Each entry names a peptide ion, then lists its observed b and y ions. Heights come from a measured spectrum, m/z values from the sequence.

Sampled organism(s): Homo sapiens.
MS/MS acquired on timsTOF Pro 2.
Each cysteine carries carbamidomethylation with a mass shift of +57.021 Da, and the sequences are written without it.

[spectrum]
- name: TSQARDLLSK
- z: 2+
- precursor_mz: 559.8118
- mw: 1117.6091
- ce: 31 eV
m/z	rel. int.	label
460.313	88	y4
575.340	86	y5
659.311	67	b6
731.441	41	y6
772.395	75	b7
802.478	80	y7
885.479	100	b8
930.537	64	y8
972.511	51	b9
1017.569	30	y9

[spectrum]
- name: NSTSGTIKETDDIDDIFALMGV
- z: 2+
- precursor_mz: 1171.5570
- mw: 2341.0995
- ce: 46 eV
m/z	rel. int.	label
419.232	62	y4
490.269	51	y5
637.338	24	y6
661.315	63	b7
789.410	42	b8
918.453	34	b9
980.476	42	y9
1019.500	100	b10
1249.554	12	b12
1362.638	21	b13
1424.661	61	y13
1477.665	24	b14

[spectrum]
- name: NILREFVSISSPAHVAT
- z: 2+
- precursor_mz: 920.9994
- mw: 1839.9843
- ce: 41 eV
m/z	rel. int.	label
341.218	51	b3
427.230	87	y4
595.320	58	y6
682.352	100	y7
769.384	81	y8
872.499	68	b7
969.500	53	y10
1072.615	77	b9
1159.647	40	b10
1246.679	35	b11
1344.679	44	y13
1414.769	48	b13

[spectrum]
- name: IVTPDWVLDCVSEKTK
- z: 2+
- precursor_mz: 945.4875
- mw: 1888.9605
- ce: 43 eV
m/z	rel. int.	label
505.298	63	y4
712.366	71	b6
851.429	100	y7
966.456	66	y8
1039.546	49	b9
1079.540	42	y9

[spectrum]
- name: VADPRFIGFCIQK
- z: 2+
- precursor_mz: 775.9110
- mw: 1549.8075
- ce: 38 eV
m/z	rel. int.	label
275.171	100	y2
286.140	48	b3
388.255	50	y3
539.294	31	b5
548.286	60	y4
686.362	71	b6
695.354	44	y5
752.376	47	y6
799.446	48	b7
865.460	17	y7
1003.536	25	b9
1012.528	33	y8
1163.567	26	b10
1276.651	22	b11
1404.709	37	b12

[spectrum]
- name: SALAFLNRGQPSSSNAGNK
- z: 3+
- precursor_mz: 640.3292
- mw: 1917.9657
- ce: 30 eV
m/z	rel. int.	label
272.160	47	b3
343.198	45	b4
431.207	49	y9++
490.266	27	b5
529.791	69	b10++
590.289	49	y6
601.797	76	y12++
603.350	100	b6
621.833	43	b12++
658.819	72	y13++
677.321	30	y7
715.361	57	y14++
717.393	36	b7
764.353	15	y8
788.895	98	y15++
824.414	68	y16++
861.406	82	y9
880.956	35	y17++
916.474	46	y18++
1058.574	27	b10

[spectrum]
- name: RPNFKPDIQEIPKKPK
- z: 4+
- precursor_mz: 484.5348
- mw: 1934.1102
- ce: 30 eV
m/z	rel. int.	label
244.166	22	y2
368.204	10	b3
372.261	12	y3
428.227	27	b7++
484.300	31	y8++
484.769	29	b8++
500.355	22	y4
515.273	40	b4
597.408	100	y5
598.356	17	y10++
613.320	30	b10++
643.367	26	b5
646.882	24	y11++
669.862	22	b11++
710.492	15	y6
839.535	14	y7
846.483	14	b14++
855.447	7	b7
967.594	17	y8
968.531	14	b8
1096.590	22	b9

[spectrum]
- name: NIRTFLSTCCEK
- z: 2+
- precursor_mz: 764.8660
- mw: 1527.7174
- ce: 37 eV
m/z	rel. int.	label
436.186	18	y3
745.436	40	b6
784.296	100	y6
832.468	34	b7
1093.546	43	b9
1382.619	54	b11

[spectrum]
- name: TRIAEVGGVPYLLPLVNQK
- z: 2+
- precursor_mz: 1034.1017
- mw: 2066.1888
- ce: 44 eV
m/z	rel. int.	label
389.214	89	y3
698.420	22	y6
883.500	41	b9
1256.700	44	b12
1369.784	100	b13

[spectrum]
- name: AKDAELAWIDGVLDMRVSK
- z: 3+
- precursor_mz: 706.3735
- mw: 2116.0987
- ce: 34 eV
m/z	rel. int.	label
234.145	58	y2
310.681	89	y5++
315.166	49	b3
386.203	40	b4
424.737	52	y7++
502.781	96	y9++
515.246	66	b5
557.282	57	b10++
560.295	64	y10++
616.837	63	y11++
620.355	33	y5
628.330	73	b6
635.327	44	b12++
699.367	70	b7
735.382	54	y6
745.395	84	y13++
749.383	71	b14++
801.937	44	y14++
848.466	41	y7
866.459	33	y15++
885.446	35	b8
892.954	51	b16++
901.977	49	y16++
947.534	30	y8
959.491	58	y17++
998.531	19	b9
1004.556	100	y9
1113.557	48	b10
1119.583	19	y10
1170.579	38	b11
1232.667	42	y11
1269.647	54	b12
1418.746	30	y12

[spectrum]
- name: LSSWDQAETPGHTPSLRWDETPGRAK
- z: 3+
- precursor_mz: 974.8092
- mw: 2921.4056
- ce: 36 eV
m/z	rel. int.	label
717.320	62	b6
854.402	9	b16++
873.442	67	y8
917.400	61	b8
952.990	100	y17++
1068.035	57	y19++
1083.006	84	b19++
1103.554	66	y20++

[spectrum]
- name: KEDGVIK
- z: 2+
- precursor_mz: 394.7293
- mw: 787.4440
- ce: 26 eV
m/z	rel. int.	label
258.145	69	b2
260.197	54	y2
359.265	46	y3
430.193	91	b4
529.262	11	b5
531.314	100	y5
642.346	23	b6
660.356	87	y6

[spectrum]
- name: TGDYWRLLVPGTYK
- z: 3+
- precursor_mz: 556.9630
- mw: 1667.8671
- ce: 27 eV
m/z	rel. int.	label
411.224	57	y3
446.719	81	b7++
503.261	37	b8++
523.821	56	y9++
552.795	62	b9++
565.298	85	y5
616.861	53	y10++
664.366	49	y6
698.393	100	y11++
755.906	73	y12++
777.451	32	y7
779.347	51	b6
784.417	87	y13++
890.535	25	y8
892.431	22	b7
1005.515	62	b8
1104.584	20	b9

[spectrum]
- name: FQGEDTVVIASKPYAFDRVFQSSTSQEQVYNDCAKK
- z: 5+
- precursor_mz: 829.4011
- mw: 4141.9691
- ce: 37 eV
m/z	rel. int.	label
276.134	100	b2
333.156	58	b3
506.276	87	y4
621.302	59	y5
678.273	55	b6
735.345	81	y6
777.341	52	b7
829.378	60	y14++
876.410	49	b8
877.443	53	b16++
898.409	59	y7
997.477	45	y8
1060.531	29	b10
1062.542	62	b19++
1125.536	57	y9
1243.621	61	b22++